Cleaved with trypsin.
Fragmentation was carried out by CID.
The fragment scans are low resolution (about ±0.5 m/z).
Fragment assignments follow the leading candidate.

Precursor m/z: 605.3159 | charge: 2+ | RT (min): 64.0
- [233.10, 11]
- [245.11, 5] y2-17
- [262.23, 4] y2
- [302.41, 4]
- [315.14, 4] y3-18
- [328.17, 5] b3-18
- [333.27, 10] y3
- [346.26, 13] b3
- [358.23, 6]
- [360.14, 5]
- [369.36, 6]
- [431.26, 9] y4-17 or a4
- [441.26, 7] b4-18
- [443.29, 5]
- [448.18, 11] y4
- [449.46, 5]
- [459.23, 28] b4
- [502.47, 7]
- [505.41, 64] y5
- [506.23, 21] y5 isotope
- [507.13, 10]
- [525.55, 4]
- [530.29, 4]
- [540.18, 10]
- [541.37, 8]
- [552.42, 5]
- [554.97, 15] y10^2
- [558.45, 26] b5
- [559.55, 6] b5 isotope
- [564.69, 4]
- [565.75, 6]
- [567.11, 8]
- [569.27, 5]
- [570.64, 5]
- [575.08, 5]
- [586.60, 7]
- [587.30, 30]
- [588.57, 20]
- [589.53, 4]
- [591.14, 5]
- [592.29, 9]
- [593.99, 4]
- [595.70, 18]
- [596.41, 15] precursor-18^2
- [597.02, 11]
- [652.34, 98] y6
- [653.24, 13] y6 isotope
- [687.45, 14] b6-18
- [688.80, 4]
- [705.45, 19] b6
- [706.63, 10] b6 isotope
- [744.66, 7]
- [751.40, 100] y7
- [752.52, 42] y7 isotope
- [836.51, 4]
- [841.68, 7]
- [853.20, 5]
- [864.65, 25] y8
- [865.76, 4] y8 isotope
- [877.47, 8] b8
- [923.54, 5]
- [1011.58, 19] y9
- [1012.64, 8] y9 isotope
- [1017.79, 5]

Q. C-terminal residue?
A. It is arginine (R).

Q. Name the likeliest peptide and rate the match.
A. TPFIVFGDASR (high)

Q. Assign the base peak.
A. The m/z 751.40 peak is y7, meaning the last 7 residues (VFGDASR), charge 1+.